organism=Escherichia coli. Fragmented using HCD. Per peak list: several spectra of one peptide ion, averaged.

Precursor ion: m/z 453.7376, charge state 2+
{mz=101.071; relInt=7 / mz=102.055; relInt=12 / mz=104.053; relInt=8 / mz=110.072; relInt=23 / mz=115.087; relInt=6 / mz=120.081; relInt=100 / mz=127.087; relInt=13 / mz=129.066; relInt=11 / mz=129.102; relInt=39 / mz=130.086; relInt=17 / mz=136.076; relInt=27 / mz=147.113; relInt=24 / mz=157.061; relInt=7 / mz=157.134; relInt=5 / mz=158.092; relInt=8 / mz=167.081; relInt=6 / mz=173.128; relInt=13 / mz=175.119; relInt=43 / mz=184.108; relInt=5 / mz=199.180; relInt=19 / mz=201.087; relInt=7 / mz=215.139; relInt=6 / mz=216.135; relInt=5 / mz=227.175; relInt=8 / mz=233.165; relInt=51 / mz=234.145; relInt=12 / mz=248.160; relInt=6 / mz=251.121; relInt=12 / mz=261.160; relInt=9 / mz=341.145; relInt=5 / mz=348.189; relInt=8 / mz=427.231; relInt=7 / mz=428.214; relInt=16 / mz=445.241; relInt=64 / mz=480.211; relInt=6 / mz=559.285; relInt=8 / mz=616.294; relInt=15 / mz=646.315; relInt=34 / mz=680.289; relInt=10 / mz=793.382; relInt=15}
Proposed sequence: LFSNPNSK
Confidence: 99%
Runners-up: none in contention
Modified residues: none
Formula: C40H63N11O13
Calculated mass: 905.4607 Da
Share of listed intensity explained: 58%
Backbone bonds with an ion: 7 of 7
Species: Escherichia coli
Assignments:
120.081 Imm-F
129.102 y1-H2O
130.086 y1-NH3
147.113 y1
216.135 y2-H2O
233.165 a2
234.145 y2
261.160 b2
348.189 b3
427.231 y4-H2O
428.214 y4-NH3
445.241 y4
559.285 b5
646.315 y6
793.382 y7